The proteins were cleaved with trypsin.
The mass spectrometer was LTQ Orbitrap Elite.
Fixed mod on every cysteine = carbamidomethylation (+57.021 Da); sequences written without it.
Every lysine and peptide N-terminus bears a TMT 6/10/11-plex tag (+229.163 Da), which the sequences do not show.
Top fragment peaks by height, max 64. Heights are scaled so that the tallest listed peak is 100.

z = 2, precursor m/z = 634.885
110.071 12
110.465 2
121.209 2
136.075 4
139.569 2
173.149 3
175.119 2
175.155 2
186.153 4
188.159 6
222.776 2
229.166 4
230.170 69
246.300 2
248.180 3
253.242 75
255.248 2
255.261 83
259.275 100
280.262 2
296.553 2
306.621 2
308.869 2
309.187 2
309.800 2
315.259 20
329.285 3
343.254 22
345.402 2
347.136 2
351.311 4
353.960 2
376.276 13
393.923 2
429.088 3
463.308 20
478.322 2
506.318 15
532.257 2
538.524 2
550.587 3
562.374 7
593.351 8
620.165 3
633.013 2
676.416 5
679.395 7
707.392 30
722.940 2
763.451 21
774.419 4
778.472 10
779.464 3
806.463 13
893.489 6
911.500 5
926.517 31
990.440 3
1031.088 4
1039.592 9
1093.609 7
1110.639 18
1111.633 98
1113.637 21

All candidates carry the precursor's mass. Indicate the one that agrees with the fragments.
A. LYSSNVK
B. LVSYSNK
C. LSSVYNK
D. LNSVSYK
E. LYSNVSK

E (LYSNVSK). The matched b and y ions number 8 for A, 5 for B, 5 for C, 4 for D and 12 for E.

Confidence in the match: 99%
Explained peaks: 136.075 [immonium Y]; 230.170 [tag ion]; 315.259 [a1]; 343.254 [b1]; 376.276 [y1]; 463.308 [y2]; 478.322 [a2]; 506.318 [b2]; 562.374 [y3]; 593.351 [b3]; 676.416 [y4]; 679.395 [a4]; 707.392 [b4]; 763.451 [y5]; 778.472 [a5]; 806.463 [b5]; 893.489 [b6]; 926.517 [y6]